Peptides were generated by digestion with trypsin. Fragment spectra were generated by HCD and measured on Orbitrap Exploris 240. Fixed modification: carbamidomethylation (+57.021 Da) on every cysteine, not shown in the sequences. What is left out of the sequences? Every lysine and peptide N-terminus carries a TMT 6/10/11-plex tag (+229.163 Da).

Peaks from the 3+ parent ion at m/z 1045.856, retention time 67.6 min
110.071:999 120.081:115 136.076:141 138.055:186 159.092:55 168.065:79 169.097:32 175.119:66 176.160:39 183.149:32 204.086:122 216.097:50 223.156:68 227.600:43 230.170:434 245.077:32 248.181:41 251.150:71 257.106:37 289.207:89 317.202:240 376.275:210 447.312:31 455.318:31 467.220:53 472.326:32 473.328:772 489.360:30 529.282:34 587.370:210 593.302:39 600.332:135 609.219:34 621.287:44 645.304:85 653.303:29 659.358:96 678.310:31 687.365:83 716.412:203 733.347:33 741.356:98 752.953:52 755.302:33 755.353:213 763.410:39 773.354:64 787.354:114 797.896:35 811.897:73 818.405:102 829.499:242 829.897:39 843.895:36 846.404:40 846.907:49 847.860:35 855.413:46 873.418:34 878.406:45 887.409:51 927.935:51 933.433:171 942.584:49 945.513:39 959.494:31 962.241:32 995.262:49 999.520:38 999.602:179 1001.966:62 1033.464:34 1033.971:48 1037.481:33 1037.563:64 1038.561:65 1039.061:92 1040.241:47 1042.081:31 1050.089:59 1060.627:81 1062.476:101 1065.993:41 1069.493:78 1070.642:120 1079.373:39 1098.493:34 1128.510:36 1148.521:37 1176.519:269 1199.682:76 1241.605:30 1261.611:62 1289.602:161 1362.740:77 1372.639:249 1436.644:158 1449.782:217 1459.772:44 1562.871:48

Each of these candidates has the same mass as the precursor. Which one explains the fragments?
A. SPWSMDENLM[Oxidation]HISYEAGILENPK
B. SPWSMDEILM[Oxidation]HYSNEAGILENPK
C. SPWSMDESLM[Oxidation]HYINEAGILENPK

A

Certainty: 99%
Interpreted peaks: 376.275 y_1; 473.328 y_2; 587.370 y_3; 716.412 y_4; 829.499 y_5; 942.584 y_6; 999.602 y_7; 1070.642 y_8; 1199.682 y_9; 1362.740 y_10; 1449.782 y_11; 1562.871 y_12; 317.202 b_1; 600.332 b_3; 687.365 b_4; 818.405 b_5; 933.433 b_6; 1062.476 b_7; 1176.519 b_8; 1289.602 b_9; 1436.644 b_10; 787.354 b_11++; 843.895 b_12++; 887.409 b_13++; 1033.464 b_15++; 455.318 y_2-H2O; 1372.639 b_10-CH4SO; 878.406 b_13-H2O++; 289.207 a_1; 1148.521 a_8; 1261.611 a_9; 223.156 int(HI-CO); 245.077 int(DE); 251.150 int(HI); 110.071 immonium H; 136.076 immonium Y; 159.092 immonium W; 230.170 tag ion; 1033.971 b_15++ 13C